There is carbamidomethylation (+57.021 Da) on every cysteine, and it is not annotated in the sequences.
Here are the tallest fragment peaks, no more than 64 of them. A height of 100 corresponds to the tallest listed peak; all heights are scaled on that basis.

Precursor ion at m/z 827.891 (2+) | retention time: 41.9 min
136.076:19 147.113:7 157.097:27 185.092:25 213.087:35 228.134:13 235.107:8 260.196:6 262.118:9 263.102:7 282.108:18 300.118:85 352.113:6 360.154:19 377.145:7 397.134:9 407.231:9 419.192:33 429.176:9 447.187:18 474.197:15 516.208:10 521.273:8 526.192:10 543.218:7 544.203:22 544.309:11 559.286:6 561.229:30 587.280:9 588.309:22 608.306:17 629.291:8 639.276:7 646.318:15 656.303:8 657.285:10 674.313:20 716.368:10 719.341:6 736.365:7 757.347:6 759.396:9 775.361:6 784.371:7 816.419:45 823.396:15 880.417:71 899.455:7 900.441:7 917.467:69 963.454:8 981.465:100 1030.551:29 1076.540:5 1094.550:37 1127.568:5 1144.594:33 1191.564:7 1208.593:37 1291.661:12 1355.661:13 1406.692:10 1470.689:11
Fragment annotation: y1 = 147.113; a2 = 157.097; b2 = 185.092; internal-PD = 213.087; internal-NL = 228.134; internal-DF-28 = 235.107; y2 = 260.196; internal-FN = 262.118; internal-DF = 263.102; b3-18 = 282.108; b3 = 300.118; internal-PDF = 360.154; internal-DFN = 377.145; y3 = 407.231; a4 = 419.192; b4-18 = 429.176; b4 = 447.187; internal-PDFN = 474.197; y4 = 521.273; b5-18 = 543.218; b5-17 = 544.203; y5-64 = 544.309; b5 = 561.229; internal-PDFNL = 587.280; y5 = 608.306; a6 = 646.318; b6-18 = 656.303; b6-17 = 657.285; b6 = 674.313; y6-17 = 719.341; y6 = 736.365; b7-18 = 757.347; y7-64 = 759.396; b7 = 775.361; y14^2+ = 784.371; y8-64 = 816.419; y7 = 823.396; y8 = 880.417; y9-64 = 917.467; y9-18 = 963.454; y9 = 981.465; y10-64 = 1030.551; y10-18 = 1076.540; y10 = 1094.550; y11-64 = 1144.594; y11-17 = 1191.564; y11 = 1208.593; y12-64 = 1291.661; y12 = 1355.661; y13-64 = 1406.692; y13 = 1470.689
Candidates: {"SPDFNLTGSQSNM[+15.9949]LK": "99%"}
Mods: oxidation on M13
Calculated mass: 1653.7668 Da
Explained intensity: 89%
Bonds covered: 14 of 14
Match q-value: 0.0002
Protein match: Glutamate receptor ionotropic, NMDA 2A (Grin2a, P35436)
Residues: 882-896
Organism: Mus musculus
Precursor neutral mass: 1653.767 Da

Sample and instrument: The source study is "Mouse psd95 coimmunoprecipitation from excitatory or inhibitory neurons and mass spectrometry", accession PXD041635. Organism(s): Mus musculus. Cleaved with trypsin. Fragment spectra were generated by HCD and measured on LTQ.